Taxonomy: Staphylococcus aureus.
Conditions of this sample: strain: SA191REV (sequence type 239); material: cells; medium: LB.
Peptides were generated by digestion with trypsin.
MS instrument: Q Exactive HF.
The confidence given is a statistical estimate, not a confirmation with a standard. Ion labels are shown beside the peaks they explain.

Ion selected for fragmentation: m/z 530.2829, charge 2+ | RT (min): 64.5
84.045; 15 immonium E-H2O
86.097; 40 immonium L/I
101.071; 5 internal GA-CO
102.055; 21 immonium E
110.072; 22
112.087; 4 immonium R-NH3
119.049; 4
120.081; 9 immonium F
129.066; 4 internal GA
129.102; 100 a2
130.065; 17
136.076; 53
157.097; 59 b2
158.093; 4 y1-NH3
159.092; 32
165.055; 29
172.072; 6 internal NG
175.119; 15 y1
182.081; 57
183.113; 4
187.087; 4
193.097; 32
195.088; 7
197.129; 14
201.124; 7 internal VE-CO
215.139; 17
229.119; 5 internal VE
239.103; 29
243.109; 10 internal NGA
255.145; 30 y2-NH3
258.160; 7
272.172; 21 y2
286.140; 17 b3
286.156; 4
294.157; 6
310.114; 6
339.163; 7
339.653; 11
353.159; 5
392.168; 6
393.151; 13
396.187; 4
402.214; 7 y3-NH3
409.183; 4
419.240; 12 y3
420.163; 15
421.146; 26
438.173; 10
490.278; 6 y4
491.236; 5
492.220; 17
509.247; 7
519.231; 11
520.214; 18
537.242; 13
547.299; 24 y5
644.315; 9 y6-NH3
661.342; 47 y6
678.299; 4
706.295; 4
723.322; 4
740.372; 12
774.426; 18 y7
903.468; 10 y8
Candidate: GVEINGAFPR 99%
Calculated monoisotopic mass: 1058.5509 Da; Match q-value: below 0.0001; From protein: Aspartate--tRNA ligase (aspS, P67014); Location: 267-276; Neutral mass: 1058.551 Da